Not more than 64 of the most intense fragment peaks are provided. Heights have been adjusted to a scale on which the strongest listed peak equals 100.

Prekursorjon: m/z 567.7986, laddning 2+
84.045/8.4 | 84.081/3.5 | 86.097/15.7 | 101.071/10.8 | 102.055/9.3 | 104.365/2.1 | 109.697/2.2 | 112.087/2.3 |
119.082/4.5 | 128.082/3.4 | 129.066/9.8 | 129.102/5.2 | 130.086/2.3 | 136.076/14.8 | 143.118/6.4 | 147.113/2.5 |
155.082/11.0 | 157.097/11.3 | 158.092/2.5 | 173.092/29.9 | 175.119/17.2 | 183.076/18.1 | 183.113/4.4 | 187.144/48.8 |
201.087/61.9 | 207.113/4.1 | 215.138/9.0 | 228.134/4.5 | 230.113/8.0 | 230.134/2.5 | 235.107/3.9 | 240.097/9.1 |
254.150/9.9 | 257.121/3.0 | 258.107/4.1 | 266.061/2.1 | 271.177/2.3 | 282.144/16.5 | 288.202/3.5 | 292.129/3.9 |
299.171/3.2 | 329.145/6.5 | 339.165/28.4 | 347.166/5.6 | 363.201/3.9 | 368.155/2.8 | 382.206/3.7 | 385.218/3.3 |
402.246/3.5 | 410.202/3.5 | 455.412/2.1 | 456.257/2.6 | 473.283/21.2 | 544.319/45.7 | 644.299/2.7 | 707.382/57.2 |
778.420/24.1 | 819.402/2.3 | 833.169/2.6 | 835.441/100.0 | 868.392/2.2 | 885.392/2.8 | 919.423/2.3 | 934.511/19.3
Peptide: EAVGAYAANIR, probability 0.99
Mods: none
Error: -0.2 ppm
Intensity explained: 76%
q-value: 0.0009
Protein: Large ribosomal subunit protein uL6 (rplF, E6MHL1)
Protein's organism: Pseudoramibacter alactolyticus
Observed mass: 1133.583 Da
Order not shown by the fragments: E1-A2
Labelled peaks:
  835.441 y8
  201.087 b2
  707.382 y6
  544.319 y5
  173.092 a2
  339.165 b4-H2O
  778.420 y7
  473.283 y4
  934.511 y9
  183.076 b2-H2O
  175.119 y1
  282.144 b3-H2O
  86.097 imm(L/I)
  136.076 imm(Y)
  157.097 internal VG
  101.071 internal GA-CO
  129.066 internal GA
  102.055 a1
  84.045 imm(E-H2O)
  129.102 internal VG-CO
  228.134 internal NI
  207.113 internal AY-CO
  292.129 internal GAY
  235.107 internal AY
  402.246 y3
  410.202 b5-H2O
  288.202 y2
  385.218 y3-NH3
  299.171 internal ANI
  644.299 b7-H2O
  456.257 y4-NH3
  158.092 y1-NH3
  112.087 imm(R-NH3)
  271.177 y2-NH3

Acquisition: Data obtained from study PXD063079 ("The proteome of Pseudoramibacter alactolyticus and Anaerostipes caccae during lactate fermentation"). Organisms in this study: Anaerostipes caccae and Pseudoramibacter alactolyticus. Recorded for this sample: material: cells; time: mid-exponential phase. The peptides result from digestion with trypsin. The fragmentation method was HCD, and the measurements were made on Q Exactive.